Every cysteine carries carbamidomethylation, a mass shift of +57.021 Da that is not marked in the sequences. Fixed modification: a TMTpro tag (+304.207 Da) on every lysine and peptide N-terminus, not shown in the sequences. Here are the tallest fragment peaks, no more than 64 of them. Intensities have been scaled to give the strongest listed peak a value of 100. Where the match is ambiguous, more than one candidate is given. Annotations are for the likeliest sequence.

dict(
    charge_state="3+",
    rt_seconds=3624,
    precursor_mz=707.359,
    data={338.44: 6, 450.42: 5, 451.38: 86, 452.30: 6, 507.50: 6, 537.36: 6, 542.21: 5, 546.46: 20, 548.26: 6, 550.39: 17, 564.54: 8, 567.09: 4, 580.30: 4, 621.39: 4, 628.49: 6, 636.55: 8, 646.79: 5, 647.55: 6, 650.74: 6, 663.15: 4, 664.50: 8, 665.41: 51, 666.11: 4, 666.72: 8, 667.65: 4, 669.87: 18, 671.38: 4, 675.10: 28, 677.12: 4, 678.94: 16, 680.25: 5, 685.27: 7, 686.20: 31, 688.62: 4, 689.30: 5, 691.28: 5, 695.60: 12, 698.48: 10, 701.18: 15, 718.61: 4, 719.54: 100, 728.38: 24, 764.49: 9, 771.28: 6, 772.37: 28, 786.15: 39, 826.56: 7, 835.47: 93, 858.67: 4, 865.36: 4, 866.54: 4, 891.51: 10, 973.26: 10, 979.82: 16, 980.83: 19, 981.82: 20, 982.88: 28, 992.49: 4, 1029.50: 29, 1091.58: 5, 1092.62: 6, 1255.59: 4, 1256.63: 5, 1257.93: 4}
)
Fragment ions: 451.38 -> y1, 452.30 -> y1 isotope, 537.36 -> y7-H2O 2+, 546.46 -> y7 2+, 550.39 -> y2, 665.41 -> y3, 669.87 -> b9-H2O 2+, 675.10 -> y9 2+, 678.94 -> b9 2+, 719.54 -> b10-H2O 2+, 728.38 -> b10 2+, 764.49 -> y4, 772.37 -> b4, 786.15 -> b11 2+, 835.47 -> b12 2+, 1029.50 -> b6, 1091.58 -> y7, 1255.59 -> b8
Candidate: GSCYPCPETVDVK (almost certain)
Modified residues: only the fixed ones; Theoretical neutral mass: 2119.0575 Da; Explained intensity: 62%; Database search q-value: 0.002; Precursor neutral mass: 2119.055 Da

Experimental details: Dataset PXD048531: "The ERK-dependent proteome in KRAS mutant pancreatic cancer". Species sampled: Homo sapiens. The study maps ERK-dependent protein and phosphosite changes in KRAS mutant pancreatic cancer cell lines treated with the selective ERK1/2 inhibitor SCH772984 or DMSO for 1 and 24 h. Each cell line forms one TMTpro 16-plex set (quadruplicates per condition and time), fractionated by high-pH reversed phase and analysed for global proteome and Fe-NTA/TiO2-enriched phosphoproteome. The sample: material: cultured cells; health: pancreatic ductal adenocarcinoma (KRAS mutant); extract: total peptides (global proteome); multiplexed conditions: SCH772984 1 uM vs vehicle (DMSO), 1 h and 24 h; fraction: 15. Digestion enzyme: trypsin. Which instrument and fragmentation? Orbitrap Fusion Lumos and CID. The fragment scans are low resolution (about ±0.5 m/z).